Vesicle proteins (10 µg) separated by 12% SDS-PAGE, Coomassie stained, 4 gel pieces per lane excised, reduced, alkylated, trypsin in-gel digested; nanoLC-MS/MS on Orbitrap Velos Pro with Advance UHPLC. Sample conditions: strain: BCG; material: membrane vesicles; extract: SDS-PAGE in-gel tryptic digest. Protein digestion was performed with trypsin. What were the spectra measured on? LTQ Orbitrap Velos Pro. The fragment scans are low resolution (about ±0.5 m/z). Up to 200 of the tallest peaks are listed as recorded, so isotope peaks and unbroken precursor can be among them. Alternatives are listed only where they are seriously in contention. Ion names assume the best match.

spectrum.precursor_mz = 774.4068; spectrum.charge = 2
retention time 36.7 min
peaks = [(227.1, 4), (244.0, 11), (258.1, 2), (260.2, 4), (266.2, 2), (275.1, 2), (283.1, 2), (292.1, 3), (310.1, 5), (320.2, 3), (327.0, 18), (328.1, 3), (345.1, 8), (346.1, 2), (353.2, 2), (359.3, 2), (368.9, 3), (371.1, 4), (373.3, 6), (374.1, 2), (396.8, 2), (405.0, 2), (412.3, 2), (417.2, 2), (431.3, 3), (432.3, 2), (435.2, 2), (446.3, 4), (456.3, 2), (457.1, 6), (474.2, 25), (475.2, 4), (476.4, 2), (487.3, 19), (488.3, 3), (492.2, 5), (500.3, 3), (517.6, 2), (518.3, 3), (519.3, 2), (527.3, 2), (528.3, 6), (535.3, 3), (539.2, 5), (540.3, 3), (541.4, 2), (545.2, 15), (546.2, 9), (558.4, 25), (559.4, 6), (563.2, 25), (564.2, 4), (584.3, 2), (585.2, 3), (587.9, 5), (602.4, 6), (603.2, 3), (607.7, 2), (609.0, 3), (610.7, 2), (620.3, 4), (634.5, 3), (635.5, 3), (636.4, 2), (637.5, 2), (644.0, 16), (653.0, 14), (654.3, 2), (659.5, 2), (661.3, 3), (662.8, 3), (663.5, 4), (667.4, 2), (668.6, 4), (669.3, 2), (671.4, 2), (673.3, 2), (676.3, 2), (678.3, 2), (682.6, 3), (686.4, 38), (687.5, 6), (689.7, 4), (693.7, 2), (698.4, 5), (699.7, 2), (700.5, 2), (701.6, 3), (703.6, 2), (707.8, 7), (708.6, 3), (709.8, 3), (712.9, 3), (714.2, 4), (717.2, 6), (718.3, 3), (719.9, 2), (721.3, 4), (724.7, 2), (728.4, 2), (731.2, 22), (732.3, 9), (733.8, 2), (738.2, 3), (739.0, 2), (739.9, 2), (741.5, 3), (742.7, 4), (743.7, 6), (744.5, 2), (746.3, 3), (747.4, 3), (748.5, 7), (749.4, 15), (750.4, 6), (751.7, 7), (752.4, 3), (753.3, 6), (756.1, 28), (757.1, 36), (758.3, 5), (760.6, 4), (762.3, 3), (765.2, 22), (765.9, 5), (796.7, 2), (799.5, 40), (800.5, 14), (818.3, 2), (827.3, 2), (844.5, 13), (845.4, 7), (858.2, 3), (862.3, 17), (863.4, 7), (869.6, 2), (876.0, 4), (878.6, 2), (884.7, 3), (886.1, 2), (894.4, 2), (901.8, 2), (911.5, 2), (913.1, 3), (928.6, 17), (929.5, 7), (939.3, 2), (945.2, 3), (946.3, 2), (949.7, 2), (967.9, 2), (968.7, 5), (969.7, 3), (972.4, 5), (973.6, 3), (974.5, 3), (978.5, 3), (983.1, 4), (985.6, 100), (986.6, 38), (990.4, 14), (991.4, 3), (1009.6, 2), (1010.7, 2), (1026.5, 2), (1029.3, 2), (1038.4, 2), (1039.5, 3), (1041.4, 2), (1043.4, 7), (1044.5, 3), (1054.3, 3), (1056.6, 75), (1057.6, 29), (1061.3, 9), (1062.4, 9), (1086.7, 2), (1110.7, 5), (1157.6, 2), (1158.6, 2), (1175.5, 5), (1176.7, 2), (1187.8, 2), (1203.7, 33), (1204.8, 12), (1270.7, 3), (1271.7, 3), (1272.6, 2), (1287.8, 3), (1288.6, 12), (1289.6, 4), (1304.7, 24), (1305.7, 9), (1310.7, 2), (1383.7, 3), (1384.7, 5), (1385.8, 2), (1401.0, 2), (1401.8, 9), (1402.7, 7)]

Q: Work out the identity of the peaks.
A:
227.1: b2-NH3+
244.0: b2+
260.2: y2+
327.0: b3-H2O+
345.1: b3+
373.3: y3+
374.1: y3+ isotope
474.2: b4-H2O+
487.3: y4+
488.3: y4+ isotope
492.2: b4+
545.2: b5-H2O+
558.4: y5+
559.4: y5+ isotope
563.2: b5+
564.2: b5+ isotope
620.3: b6+
644.0: y12-H2O++
653.0: y12++
686.4: y6+
687.5: y6+ isotope
749.4: b7+
750.4: b7+ isotope
799.5: y7+
800.5: y7+ isotope
844.5: b8-H2O+
862.3: b8+
863.4: b8+ isotope
911.5: y8-NH3+
928.6: y8+
929.5: y8+ isotope
972.4: b9-H2O+
985.6: y9+
986.6: y9+ isotope
990.4: b9+
991.4: b9+ isotope
1039.5: y10-NH3+
1043.4: b10-H2O+
1056.6: y10+
1057.6: y10+ isotope
1175.5: b11+
1176.7: b11+ isotope
1203.7: y11+
1204.8: y11+ isotope
1288.6: b12+
1289.6: b12+ isotope
1304.7: y12+
1305.7: y12+ isotope
1401.8: b13+
1402.7: b13+ isotope

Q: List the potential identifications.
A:
  DQTFAGEIQANLLK - 99%

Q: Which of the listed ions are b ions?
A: b2, b3, b4, b5, b6, b7, b8, b9, b11, b12 and b13.

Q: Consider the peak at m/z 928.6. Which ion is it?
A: The ion observed at m/z 928.6 is y8+. It represents the last 8 residues (EIQANLLK), charge 1+.